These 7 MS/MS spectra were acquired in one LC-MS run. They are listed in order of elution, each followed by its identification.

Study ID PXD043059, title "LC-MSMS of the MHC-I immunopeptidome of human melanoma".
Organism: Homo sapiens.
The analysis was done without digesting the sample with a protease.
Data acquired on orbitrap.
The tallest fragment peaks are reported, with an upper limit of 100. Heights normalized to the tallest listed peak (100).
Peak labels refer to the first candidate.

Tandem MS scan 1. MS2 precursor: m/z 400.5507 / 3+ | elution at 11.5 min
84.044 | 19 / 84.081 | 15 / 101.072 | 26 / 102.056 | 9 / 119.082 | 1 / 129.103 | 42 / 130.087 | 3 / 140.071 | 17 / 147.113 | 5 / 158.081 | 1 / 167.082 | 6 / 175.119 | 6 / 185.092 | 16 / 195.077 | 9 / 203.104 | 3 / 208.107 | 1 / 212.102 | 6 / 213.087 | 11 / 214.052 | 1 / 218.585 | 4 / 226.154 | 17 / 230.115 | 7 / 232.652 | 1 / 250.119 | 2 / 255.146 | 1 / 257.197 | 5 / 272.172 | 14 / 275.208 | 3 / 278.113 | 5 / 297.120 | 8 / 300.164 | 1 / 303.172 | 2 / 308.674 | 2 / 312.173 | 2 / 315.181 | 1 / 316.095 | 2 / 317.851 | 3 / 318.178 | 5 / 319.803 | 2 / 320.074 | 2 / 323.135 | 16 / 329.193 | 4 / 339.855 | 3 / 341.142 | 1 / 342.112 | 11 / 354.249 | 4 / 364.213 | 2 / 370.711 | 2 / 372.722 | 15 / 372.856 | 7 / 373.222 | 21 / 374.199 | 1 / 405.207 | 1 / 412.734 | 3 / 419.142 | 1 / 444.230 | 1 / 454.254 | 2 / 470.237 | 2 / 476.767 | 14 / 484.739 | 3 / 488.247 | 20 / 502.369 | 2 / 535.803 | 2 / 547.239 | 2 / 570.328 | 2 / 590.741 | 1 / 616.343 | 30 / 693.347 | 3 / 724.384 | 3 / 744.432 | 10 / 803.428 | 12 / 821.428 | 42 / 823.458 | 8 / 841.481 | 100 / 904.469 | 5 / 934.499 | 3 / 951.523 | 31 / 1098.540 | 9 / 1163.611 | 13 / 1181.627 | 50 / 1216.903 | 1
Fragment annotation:
y5+: 616.343
Imm-Q: 101.072
y3+: 373.222
y4+: 488.247
Imm-E-H2O: 84.044
y6++: 372.722
Imm-K-NH3: 84.081
y8-NH3++: 476.767
y2+: 272.172
b2-H2O+: 213.087
y6+: 744.432
a1+: 102.056
y1+: 175.119
int. PKK: 354.249
a2+: 203.104
y7-NH3++: 412.734
y9++: 535.803
y4-H2O+: 470.237
y5++: 308.674
y6-NH3++: 364.213
int. PKKDT: 570.328
b7-H2O++: 405.207
y2-NH3+: 255.146
y5-NH3++: 300.164
Suggested sequence: ETQPKKDTPR
Reliability: confident
Lower-ranked matches: none in contention

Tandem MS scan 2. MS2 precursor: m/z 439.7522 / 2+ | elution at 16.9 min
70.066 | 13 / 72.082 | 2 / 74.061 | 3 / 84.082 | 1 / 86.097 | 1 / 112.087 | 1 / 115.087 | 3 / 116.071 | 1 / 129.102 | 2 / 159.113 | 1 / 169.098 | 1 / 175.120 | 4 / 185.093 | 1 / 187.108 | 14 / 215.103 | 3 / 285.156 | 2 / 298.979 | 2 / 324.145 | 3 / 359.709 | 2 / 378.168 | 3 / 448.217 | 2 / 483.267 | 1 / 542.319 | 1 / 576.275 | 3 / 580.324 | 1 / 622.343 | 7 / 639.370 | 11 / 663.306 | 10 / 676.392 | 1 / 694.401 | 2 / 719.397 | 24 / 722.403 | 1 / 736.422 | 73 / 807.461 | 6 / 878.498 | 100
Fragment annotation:
precursor+: 878.498
y7+: 736.422
y7-NH3+: 719.397
Imm-P: 70.066
y6+: 639.370
y6-NH3+: 622.343
y8+: 807.461
y1+: 175.120
a2+: 115.087
Imm-R-NH3: 112.087
y5+: 542.319
int. AP: 169.098
Suggested sequence: AAPPGPRGR
Reliability: confident
Lower-ranked matches: none in contention

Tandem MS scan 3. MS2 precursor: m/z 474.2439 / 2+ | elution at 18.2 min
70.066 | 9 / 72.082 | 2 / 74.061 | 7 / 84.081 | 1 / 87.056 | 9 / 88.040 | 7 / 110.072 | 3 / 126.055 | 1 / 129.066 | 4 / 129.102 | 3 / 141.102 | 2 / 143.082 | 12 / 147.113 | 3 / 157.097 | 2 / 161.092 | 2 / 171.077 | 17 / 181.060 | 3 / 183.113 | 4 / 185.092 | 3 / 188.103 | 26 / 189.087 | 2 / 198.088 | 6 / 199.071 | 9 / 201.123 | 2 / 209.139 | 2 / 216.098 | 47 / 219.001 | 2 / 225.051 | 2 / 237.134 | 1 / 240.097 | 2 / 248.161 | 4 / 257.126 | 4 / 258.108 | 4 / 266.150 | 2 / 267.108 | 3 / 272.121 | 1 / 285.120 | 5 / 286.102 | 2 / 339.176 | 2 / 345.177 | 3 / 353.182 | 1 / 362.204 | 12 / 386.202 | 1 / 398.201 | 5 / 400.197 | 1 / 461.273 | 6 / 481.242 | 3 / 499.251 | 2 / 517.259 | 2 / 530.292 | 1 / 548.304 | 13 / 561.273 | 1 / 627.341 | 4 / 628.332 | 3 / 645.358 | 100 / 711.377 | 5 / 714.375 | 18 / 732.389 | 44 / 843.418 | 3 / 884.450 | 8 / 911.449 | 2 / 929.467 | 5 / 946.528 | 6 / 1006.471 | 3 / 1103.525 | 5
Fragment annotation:
y6+: 645.358
b2+: 216.098
y7+: 732.389
a2+: 188.103
y7-H2O+: 714.375
int. TS-H2O: 171.077
y5+: 548.304
y3+: 362.204
Imm-P: 70.066
a1+: 87.056
b2-NH3+: 199.071
Imm-T: 74.061
b2-H2O+: 198.088
y4+: 461.273
b3-H2O+: 285.120
int. PSVN: 398.201
y2+: 248.161
y6-H2O+: 627.341
int. SP: 185.092
y1+: 147.113
y6-NH3+: 628.332
y1-H2O+: 129.102
y3-NH3+: 345.177
int. TS-CO: 161.092
int. TS: 189.087
int. SP-CO: 157.097
b3-NH3+: 286.102
Imm-V: 72.082
int. PSVNT: 499.251
y5-H2O+: 530.292
Imm-K-NH3: 84.081
Suggested sequence: NTSPSVNTK
Reliability: confident
Lower-ranked matches: none in contention

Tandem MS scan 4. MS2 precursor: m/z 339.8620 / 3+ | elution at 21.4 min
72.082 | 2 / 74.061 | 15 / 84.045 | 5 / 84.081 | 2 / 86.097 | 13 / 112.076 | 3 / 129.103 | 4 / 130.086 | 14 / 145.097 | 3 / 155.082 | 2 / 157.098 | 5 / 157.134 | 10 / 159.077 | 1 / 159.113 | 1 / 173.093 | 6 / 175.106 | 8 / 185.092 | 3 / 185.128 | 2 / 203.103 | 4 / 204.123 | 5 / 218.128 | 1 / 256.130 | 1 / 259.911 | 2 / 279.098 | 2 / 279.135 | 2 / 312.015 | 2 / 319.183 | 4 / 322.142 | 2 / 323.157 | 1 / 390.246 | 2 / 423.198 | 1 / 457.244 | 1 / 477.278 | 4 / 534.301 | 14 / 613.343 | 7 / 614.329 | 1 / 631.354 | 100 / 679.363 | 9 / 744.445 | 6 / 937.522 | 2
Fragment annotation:
y6+: 631.354
a1+: 74.061
y5+: 534.301
Imm-L/I: 86.097
int. AL-CO: 157.134
a2+: 175.106
y6-H2O+: 613.343
y7+: 744.445
int. TA: 173.093
b2+: 203.103
y4+: 477.278
b2-H2O+: 185.092
int. TA-CO: 145.097
int. AL: 185.128
int. PG: 155.082
Imm-K-NH3: 84.081
y3+: 390.246
b3-H2O+: 256.130
y6-NH3+: 614.329
int. PGSSK: 457.244
Suggested sequence: TTALPGSSKR
Reliability: confident
Lower-ranked matches: none in contention

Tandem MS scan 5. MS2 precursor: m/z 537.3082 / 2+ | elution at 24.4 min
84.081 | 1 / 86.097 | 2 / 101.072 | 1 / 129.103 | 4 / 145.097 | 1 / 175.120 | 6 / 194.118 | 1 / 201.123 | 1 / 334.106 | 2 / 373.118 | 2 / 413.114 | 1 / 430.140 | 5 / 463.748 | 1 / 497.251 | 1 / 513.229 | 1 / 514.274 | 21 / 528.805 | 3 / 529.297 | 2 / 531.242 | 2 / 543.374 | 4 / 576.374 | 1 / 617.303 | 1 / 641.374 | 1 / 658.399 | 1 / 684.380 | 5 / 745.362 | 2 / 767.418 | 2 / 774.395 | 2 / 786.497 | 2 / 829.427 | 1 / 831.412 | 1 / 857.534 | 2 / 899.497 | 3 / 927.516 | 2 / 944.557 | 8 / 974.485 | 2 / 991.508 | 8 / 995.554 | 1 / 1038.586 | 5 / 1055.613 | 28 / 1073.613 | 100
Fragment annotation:
precursor+: 1073.613
y1+: 175.120
y4+: 543.374
b8+: 899.497
Imm-L/I: 86.097
b5+: 531.242
y6+: 786.497
y7+: 857.534
y5-NH3+: 641.374
b5-H2O+: 513.229
Imm-K-NH3: 84.081
y5+: 658.399
Suggested sequence: ESAKDLVRR
Reliability: fairly confident
Lower-ranked matches: none in contention

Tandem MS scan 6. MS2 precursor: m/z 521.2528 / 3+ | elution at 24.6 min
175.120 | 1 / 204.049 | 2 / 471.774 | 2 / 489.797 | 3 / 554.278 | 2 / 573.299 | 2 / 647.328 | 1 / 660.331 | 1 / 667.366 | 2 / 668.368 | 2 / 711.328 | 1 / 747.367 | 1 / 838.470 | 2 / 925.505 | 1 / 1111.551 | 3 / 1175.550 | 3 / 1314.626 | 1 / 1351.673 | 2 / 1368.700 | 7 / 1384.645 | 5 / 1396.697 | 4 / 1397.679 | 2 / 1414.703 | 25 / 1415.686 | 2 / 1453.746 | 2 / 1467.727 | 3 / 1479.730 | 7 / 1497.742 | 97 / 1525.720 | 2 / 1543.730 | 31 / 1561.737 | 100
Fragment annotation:
precursor+: 1561.737
a12+: 1368.700
b12+: 1396.697
y10-CH4SO+: 1111.551
y10+: 1175.550
b5+: 573.299
y11-NH3+: 1314.626
b6+: 660.331
y5-NH3+: 711.328
b7+: 747.367
Suggested sequence: [+42.0106]-STRSVSSSSYRRM[+15.9949]
Reliability: fairly confident
Lower-ranked matches: none in contention

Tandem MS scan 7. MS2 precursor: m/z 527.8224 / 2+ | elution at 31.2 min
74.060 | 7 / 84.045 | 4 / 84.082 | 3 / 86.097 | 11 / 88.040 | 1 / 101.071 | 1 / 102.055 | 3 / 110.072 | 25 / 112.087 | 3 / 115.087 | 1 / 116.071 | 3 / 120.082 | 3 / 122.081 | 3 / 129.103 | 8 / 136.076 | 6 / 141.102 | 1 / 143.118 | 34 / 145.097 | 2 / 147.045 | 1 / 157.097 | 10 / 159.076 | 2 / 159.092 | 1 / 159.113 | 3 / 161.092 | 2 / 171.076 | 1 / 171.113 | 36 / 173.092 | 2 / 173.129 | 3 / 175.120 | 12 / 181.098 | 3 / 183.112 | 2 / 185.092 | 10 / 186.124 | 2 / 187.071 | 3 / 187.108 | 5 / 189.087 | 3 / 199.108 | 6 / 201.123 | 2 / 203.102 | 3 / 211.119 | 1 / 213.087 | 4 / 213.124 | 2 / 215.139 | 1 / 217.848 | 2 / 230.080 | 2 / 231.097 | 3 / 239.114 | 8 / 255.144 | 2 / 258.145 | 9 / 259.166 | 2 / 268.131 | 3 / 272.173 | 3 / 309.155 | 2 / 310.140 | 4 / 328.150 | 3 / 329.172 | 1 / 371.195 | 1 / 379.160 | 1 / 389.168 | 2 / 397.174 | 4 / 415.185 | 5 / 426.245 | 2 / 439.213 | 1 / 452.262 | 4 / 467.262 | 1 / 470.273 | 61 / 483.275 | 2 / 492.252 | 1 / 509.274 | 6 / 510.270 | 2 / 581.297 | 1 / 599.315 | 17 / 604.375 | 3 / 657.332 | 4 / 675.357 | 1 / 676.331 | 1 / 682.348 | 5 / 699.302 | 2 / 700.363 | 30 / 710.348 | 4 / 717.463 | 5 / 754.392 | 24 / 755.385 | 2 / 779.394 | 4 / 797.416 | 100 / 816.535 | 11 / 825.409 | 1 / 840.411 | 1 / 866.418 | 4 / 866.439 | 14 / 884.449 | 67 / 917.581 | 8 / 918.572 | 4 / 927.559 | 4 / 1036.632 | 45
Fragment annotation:
Imm-H: 110.072
y1+: 175.120
y7+: 816.535
Imm-L/I: 86.097
b2+: 239.114
y8+: 917.581
Imm-T: 74.060
y6+: 717.463
Imm-K-NH3: 84.082
y5+: 604.375
Imm-R-NH3: 112.087
a2+: 211.119
Suggested sequence: HTVLSKLTR
Reliability: fairly confident
Lower-ranked matches: none in contention